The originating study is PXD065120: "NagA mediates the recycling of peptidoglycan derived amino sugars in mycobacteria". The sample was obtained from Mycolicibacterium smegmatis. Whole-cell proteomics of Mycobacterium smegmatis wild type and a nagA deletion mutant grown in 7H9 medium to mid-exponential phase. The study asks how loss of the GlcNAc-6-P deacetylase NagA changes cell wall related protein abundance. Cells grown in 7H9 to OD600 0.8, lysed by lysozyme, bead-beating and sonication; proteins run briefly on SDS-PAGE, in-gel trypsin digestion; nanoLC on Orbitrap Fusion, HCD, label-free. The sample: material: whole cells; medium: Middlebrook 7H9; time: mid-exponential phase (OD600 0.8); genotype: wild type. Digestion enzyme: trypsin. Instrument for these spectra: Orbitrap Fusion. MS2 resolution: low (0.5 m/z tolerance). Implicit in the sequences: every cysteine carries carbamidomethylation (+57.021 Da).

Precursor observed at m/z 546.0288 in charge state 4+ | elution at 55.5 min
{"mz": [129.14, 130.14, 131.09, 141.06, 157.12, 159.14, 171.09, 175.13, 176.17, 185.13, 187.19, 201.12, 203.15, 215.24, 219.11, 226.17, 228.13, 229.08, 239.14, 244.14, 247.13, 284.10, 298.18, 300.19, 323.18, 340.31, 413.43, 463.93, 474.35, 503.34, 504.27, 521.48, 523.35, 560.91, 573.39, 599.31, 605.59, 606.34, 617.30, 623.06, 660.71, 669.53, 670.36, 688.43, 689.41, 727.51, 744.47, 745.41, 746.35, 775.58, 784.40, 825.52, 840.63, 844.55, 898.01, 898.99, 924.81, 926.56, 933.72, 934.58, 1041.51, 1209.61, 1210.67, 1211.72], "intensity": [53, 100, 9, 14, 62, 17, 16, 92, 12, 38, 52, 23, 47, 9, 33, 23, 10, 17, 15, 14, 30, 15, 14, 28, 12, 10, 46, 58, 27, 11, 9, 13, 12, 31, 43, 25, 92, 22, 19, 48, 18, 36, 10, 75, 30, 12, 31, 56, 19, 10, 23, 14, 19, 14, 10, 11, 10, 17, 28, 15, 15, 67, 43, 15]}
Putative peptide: TTIADLNDKPADTHDVWLR - 99%
Chemical formula: C95H149N27O32; Precursor error: -0.0 ppm; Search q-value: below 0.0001; Organism: Mycolicibacterium smegmatis; Residues whose order the peaks leave open: L6-D8, P10-A11, W17-L18
Ions assigned: 175.13 is y1 | 474.35 is y3 | 573.39 is y4 | 688.43 is y5 | 825.52 is y6 | 413.43 is y6++ | 926.56 is y7 | 463.93 is y7++ | 1041.51 is y8 | 521.48 is y8++ | 1209.61 is y10 | 605.59 is y10++ | 669.53 is y11++ | 840.63 is y14++ | 560.91 is y14+++ | 898.01 is y15++ | 599.31 is y15+++ | 933.72 is y16++ | 623.06 is y16+++ | 203.15 is b2 | 844.55 is b8 | 157.12 is y1-H2O | 185.13 is b2-H2O | 298.18 is b3-H2O | 159.14 is imm W | 689.41 is y5 13C | 1210.67 is y10 13C